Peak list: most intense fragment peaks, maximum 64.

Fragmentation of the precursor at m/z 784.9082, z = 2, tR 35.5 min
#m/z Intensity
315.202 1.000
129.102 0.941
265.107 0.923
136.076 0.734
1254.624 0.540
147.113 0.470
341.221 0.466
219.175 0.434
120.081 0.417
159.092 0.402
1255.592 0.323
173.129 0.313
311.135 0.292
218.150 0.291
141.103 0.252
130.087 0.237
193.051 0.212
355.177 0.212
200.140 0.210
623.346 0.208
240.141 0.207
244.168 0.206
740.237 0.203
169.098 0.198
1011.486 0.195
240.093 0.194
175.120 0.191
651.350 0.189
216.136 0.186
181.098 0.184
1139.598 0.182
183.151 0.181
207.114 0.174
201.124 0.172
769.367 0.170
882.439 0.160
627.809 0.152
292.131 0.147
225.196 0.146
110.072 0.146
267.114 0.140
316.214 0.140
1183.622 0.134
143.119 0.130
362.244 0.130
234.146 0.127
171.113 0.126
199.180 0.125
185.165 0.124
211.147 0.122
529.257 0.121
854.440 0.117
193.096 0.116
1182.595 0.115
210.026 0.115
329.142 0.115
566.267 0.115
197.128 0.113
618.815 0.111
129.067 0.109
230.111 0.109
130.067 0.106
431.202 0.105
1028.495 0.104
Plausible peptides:
  (+26)-RGDEVWIEKDPAK - uncertain
Fragment assignments: 147.113 y1, 218.150 y2, 315.202 y3, 240.141 b2, 355.177 b3, 769.367 b6, 882.439 b7, 1011.486 b8, 1139.598 b9, 1254.624 b10, 627.809 b10^2, 129.102 y1-18, 130.087 y1-17, 200.140 y2-18, 201.124 y2-17, 566.267 b5-17, 618.815 b10-18^2, 159.092 imm W

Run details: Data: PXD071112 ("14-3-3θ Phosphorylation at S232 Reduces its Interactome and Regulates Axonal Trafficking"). The sample analysed here came from Mus musculus. Sample conditions: material: cerebral cortex; genotype: Cre control; sex: male; time: 3 months of age; extract: anti-14-3-3θ immunoprecipitation. Digestion enzyme: trypsin. Setup: LTQ Orbitrap Velos, HCD.